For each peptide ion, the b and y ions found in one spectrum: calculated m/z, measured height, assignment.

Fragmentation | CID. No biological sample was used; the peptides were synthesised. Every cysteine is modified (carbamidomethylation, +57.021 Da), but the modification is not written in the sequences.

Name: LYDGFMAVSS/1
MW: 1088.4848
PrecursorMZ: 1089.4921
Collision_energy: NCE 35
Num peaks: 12
392.182 14 b3
449.203 9 b4
494.228 28 y5
596.271 31 b5
641.296 12 y6
698.318 16 y7
727.312 84 b6
798.349 299 b7
813.345 34 y8
897.417 999 b8
976.408 9 y9
984.450 432 b9

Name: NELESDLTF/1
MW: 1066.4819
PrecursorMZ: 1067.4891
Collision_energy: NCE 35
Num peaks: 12
357.177 53 b3
380.218 3 y3
486.219 81 b4
495.245 7 y4
573.251 51 b5
582.277 42 y5
688.278 212 b6
711.320 52 y6
801.362 550 b7
824.404 89 y7
902.410 999 b8
953.446 13 y8

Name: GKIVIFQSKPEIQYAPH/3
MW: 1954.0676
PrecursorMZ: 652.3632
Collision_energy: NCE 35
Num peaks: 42
186.124 22 b2
244.119 3 y4++
253.130 120 y2
256.184 4 b5++
299.208 80 b3
308.148 1 y5++
324.167 25 y3
398.276 121 b4
429.211 8 y7++
437.263 6 b8++
477.738 157 y8++
487.230 30 y4
501.311 9 b9++
511.360 200 b5
541.785 96 y9++
549.837 6 b10++
585.301 105 y10++
614.358 36 b11++
615.289 45 y5
658.429 32 b6
670.900 26 b12++
722.865 552 y12++
728.373 52 y6
734.930 49 b13++
779.407 557 y13++
786.487 73 b7
816.461 54 b14++
828.941 812 y14++
851.980 202 b15++
857.415 18 y7
873.519 69 b8
885.483 999 y15++
900.506 67 b16++
949.530 1 y16++
954.468 257 y8
1001.614 78 b9
1082.563 11 y9
1098.667 3 b10
1169.595 26 y10
1227.710 4 b11
1297.654 5 y11
1340.794 5 b12